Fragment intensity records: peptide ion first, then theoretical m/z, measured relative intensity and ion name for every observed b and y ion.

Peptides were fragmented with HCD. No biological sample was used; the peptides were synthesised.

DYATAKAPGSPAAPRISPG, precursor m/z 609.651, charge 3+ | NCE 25
173.092 [18] y2
279.098 [25] b2
313.685 [5] y6++
349.203 [2] y7++
350.135 [12] b3
433.248 [100] y9++
451.182 [6] b4
476.764 [5] y10++
481.733 [5] b10++
522.219 [1] b5
530.259 [5] b11++
553.801 [4] y12++
565.777 [6] b12++
589.320 [2] y13++
601.296 [6] b13++
626.362 [39] y6
653.367 [8] y14++
688.886 [16] y15++
697.399 [19] y7
721.352 [6] b7
727.873 [4] b15++
739.410 [30] y16++
768.436 [16] y8
774.928 [55] y17++
784.415 [2] b16++
827.931 [16] b17++
865.489 [19] y9
875.426 [5] b9
962.458 [27] b10
1106.595 [7] y12

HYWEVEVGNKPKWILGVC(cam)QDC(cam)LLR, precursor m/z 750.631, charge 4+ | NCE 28
175.119 [20] y1
288.203 [13] y2
301.130 [55] b2
401.287 [7] y3
422.685 [4] b6++
482.721 [39] y7++
487.209 [10] b3
532.255 [7] y8++
561.318 [31] y4
589.639 [4] b14+++
616.251 [32] b4
617.308 [3] y10++
627.333 [4] b15+++
676.345 [52] y5
679.363 [6] b17+++
715.320 [35] b5
719.387 [4] y18+++
734.373 [6] b12++
804.403 [59] y6
827.412 [3] b13++
844.362 [61] b6
879.463 [11] y14++
883.954 [14] b14++
940.496 [18] b15++
943.431 [18] b7
964.434 [100] y7
969.007 [10] b16++
1000.452 [8] b8
1018.541 [18] b17++
1029.043 [13] y17++
1063.502 [14] y8
1078.577 [4] y18++
1098.557 [3] b18++
1114.495 [6] b9
1120.524 [61] y9
1233.608 [18] y10
1242.590 [3] b10

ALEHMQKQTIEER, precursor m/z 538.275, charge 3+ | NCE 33
175.119 [22] y1
185.128 [41] b2
273.648 [2] y4++
304.162 [43] y2
388.201 [6] y6++
419.716 [3] b7++
433.204 [47] y3
451.230 [18] b4
452.248 [14] y7++
483.745 [14] b8++
534.269 [8] b9++
546.288 [51] y4
581.798 [17] y9++
582.270 [22] b5
590.811 [2] b10++
647.336 [100] y5
650.327 [44] y10++
710.329 [25] b6
714.849 [40] y11++
771.391 [10] y12++
775.394 [43] y6
838.424 [16] b7
903.489 [14] y7
1031.548 [10] y8
1162.589 [7] y9

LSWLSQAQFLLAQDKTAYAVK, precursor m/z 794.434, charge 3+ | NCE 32
147.113 [22] y1
201.123 [23] b2
246.181 [23] y2
317.218 [20] y3
387.203 [45] b3
480.282 [14] y4
500.287 [6] b4
547.796 [7] y10++
551.319 [8] y5
587.319 [4] b5
604.338 [10] y11++
652.366 [15] y6
660.880 [7] y12++
734.414 [14] y13++
780.461 [17] y7
786.414 [10] b7
798.443 [19] y14++
833.962 [35] y15++
895.488 [17] y8
897.991 [20] y16++
941.507 [100] y17++
998.049 [43] y18++
1023.547 [28] y9
1061.542 [9] b9
1091.089 [7] y19++
1094.584 [65] y10
1134.605 [5] y20++
1207.668 [48] y11
1320.752 [34] y12
1467.821 [24] y13
1666.916 [6] y15

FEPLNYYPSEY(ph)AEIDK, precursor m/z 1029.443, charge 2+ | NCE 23
262.140 [1] y2
277.118 [2] b2
487.255 [2] b4
601.298 [4] b5
764.361 [10] b6
786.319 [2] y12++
818.333 [2] y6
891.387 [100] y14++
927.425 [11] b7
955.908 [2] y15++
1034.408 [2] y8
1131.461 [40] y9
1294.524 [22] y10
1457.587 [8] y11
1571.630 [4] y12

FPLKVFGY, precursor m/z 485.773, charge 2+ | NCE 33
182.081 [24] y1
239.103 [16] y2
245.128 [9] b2
358.213 [3] b3
386.171 [6] y3
412.239 [100] y7++
485.239 [7] y4
486.307 [5] b4
585.376 [11] b5
613.334 [24] y5
726.419 [38] y6
732.444 [3] b6
823.471 [21] y7

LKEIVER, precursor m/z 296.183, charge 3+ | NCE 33
175.119 [100] y1
242.186 [15] b2
304.162 [91] y2
371.229 [30] b3
403.230 [42] y3
484.313 [6] b4
516.314 [13] y4
645.357 [24] y5

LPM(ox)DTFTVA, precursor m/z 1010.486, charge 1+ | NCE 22
358.180 [2] b3
473.206 [7] b4
574.254 [15] b5
721.323 [33] b6
800.349 [3] y7
822.370 [28] b7
897.402 [11] y8
921.439 [100] b8

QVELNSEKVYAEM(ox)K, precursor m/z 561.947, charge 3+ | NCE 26
147.113 [4] y1
228.134 [10] b2
294.148 [16] y2
329.149 [7] y5++
357.177 [2] b3
378.683 [1] y6++
423.191 [5] y3
442.731 [9] y7++
494.228 [24] y4
507.252 [6] y8++
550.768 [28] y9++
607.790 [70] y10++
657.291 [34] y5
664.332 [59] y11++
728.853 [100] y12++
756.360 [17] y6
769.364 [1] b13++
778.387 [15] y13++
884.455 [6] y7

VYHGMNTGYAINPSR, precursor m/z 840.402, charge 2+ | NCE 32
175.119 [8] y1
262.151 [2] y2
263.139 [1] b2
359.204 [17] y3
400.198 [35] b3
457.219 [11] b4
473.247 [17] y4
586.331 [6] y5
588.260 [6] b5
657.368 [11] y6
702.303 [4] b6
709.336 [100] y13++
709.830 [15] b13++
790.867 [11] y14++
803.350 [2] b7
820.431 [7] y7
860.372 [2] b8
877.453 [22] y8
978.500 [17] y9
1023.435 [2] b9
1092.543 [30] y10
1094.472 [4] b10
1207.556 [4] b11
1223.584 [28] y11
1280.605 [99] y12
1321.599 [4] b12
1417.664 [12] y13
1418.652 [2] b13

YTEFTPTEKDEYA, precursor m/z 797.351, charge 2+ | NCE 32
253.118 [36] y2
265.118 [56] b2
394.161 [34] b3
476.717 [10] y8++
527.240 [2] y9++
541.229 [9] b4
625.283 [35] y5
642.277 [9] b5
739.330 [1] b6
754.325 [12] y6
855.373 [9] y7
952.426 [100] y8
969.420 [2] b8
1053.474 [29] y9
1200.542 [9] y10
1212.542 [5] b10
1329.584 [7] y11
1341.584 [18] b11
1430.632 [2] y12

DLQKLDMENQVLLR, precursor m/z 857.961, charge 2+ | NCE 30
175.119 [21] y1
229.118 [35] b2
288.203 [12] y2
357.177 [31] b3
401.287 [19] y3
485.272 [10] b4
500.355 [8] y4
598.356 [33] b5
628.414 [8] y5
679.877 [52] y11++
713.383 [15] b6
742.457 [23] y6
743.906 [15] y12++
800.448 [10] y13++
844.423 [4] b7
871.500 [23] y7
973.466 [2] b8
1002.540 [42] y8
1117.567 [100] y9
1230.651 [96] y10
1358.746 [33] y11
1486.805 [2] y12

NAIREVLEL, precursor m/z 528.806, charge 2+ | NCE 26
132.102 [33] y1
186.087 [14] b2
228.140 [1] b4++
261.145 [14] y2
299.171 [5] b3
342.195 [11] b6++
374.229 [4] y3
398.737 [8] b7++
455.272 [2] b4
463.259 [11] b8++
471.785 [2] y8++
584.315 [5] b5
683.383 [47] b6
758.441 [11] y6
796.468 [100] b7
871.525 [23] y7
925.510 [70] b8
942.562 [2] y8